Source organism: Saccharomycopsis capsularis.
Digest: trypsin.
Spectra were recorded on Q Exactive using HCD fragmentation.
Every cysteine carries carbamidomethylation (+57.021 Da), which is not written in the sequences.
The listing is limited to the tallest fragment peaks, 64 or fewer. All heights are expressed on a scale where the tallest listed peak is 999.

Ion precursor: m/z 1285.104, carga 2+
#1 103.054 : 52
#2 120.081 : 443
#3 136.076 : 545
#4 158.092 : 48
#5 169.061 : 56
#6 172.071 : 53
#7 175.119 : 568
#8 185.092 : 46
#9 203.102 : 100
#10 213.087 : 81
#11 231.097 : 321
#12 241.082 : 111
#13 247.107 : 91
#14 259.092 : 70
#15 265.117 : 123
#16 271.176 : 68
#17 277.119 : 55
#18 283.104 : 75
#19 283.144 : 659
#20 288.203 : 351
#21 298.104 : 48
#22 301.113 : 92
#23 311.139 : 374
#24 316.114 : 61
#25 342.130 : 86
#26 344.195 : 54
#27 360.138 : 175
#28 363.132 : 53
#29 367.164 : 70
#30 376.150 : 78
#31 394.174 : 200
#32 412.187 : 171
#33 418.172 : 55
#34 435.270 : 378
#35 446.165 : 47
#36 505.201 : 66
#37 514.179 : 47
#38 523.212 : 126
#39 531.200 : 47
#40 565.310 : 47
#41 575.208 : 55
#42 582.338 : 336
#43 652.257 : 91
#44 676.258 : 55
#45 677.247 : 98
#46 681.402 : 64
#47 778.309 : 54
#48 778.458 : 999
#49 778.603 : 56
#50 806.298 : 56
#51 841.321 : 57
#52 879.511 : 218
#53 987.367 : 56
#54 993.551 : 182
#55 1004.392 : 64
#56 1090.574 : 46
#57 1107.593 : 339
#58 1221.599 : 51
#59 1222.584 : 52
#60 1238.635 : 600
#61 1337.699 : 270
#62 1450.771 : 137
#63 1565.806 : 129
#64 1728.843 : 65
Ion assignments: 175.119 -> y1 | 288.203 -> y2 | 435.270 -> y3 | 582.338 -> y4 | 681.402 -> y5 | 778.458 -> y6 | 879.511 -> y7 | 993.551 -> y8 | 1107.593 -> y9 | 1238.635 -> y10 | 1337.699 -> y11 | 1450.771 -> y12 | 1565.806 -> y13 | 311.139 -> b2 | 412.187 -> b3 | 841.321 -> b7 | 1004.392 -> b8 | 158.092 -> y1-NH3 | 271.176 -> y2-NH3 | 565.310 -> y4-NH3 | 1090.574 -> y9-NH3 | 1221.599 -> y10-NH3 | 394.174 -> b3-H2O | 523.212 -> b4-H2O | 652.257 -> b5-H2O | 987.367 -> b8-NH3 | 283.144 -> a2 | 172.071 -> internal GN | 203.102 -> internal TE-CO | 213.087 -> internal TE-H2O | 231.097 -> internal TE | 241.082 -> internal EE-H2O | 247.107 -> internal YT-H2O | 259.092 -> internal EE | 265.117 -> internal YT | 283.104 -> internal EGN-H2O | 298.104 -> internal EEG-H2O | 301.113 -> internal EGN | 316.114 -> internal EEG | 342.130 -> internal TEE-H2O | 344.195 -> internal PVF | 360.138 -> internal TEE | 120.081 -> imm(F) | 136.076 -> imm(Y)
Assignment: FYTEEGNYDLVMNNTPVFFIR
How sure: 99%
Modified residues: none
Chemical formula: C119H169N27O35S
Monoisotopic mass: 2568.1995 Da
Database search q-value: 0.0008
Measured neutral mass: 2568.193 Da
Residues the ladder does not order: F1-Y2, E4-N7